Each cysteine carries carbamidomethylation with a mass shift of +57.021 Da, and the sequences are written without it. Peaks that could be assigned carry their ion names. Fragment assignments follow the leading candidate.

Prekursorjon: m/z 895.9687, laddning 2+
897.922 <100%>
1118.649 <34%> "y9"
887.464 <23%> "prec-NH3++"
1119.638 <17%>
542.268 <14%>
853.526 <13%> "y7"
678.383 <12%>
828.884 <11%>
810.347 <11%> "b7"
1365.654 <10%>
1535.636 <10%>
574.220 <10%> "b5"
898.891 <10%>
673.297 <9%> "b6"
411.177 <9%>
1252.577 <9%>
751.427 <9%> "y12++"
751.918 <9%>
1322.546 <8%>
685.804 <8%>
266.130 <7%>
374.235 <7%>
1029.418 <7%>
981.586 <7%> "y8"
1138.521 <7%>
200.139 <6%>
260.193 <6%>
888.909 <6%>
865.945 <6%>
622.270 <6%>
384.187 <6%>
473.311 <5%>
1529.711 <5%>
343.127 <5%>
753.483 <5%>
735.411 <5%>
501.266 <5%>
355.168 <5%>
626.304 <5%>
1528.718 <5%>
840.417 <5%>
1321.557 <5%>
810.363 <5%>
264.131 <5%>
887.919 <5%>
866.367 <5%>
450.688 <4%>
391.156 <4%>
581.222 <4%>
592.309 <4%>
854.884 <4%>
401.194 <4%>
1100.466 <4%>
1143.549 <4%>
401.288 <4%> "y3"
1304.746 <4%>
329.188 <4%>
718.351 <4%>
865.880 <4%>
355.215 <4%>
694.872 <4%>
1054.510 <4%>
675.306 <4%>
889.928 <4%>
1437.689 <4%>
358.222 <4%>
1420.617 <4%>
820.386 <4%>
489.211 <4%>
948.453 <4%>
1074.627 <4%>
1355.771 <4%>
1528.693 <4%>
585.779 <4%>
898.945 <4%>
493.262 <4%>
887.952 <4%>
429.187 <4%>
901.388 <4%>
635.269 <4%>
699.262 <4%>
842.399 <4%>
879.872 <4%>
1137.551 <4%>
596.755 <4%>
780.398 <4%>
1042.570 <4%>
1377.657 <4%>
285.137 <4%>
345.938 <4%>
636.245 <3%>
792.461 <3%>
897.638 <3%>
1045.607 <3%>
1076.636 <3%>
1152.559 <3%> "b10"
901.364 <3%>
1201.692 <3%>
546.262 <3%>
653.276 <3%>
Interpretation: SSDFHVHQTITHLLR 0.99
Molecular formula: C79H123N25O23
Calculated monoisotopic mass: 1789.9224 Da
Precursor error: +0.3 ppm
Explained intensity: 18%
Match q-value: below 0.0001
Protein match: Polyunsaturated fatty acid 5-lipoxygenase (Alox5, P48999)
Location: 357-371
Organism: Mus musculus

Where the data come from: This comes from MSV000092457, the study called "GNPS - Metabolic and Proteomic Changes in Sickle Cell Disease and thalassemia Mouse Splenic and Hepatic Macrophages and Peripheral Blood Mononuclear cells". Source species: Mus musculus. Sample details: material: spleen macrophages; health: beta-thalassemia; genotype: Hbbth3/+ (heterozygous beta1/beta2 globin deletion). The enzyme used for digestion was trypsin. Spectra were acquired on timsTOF Pro 2.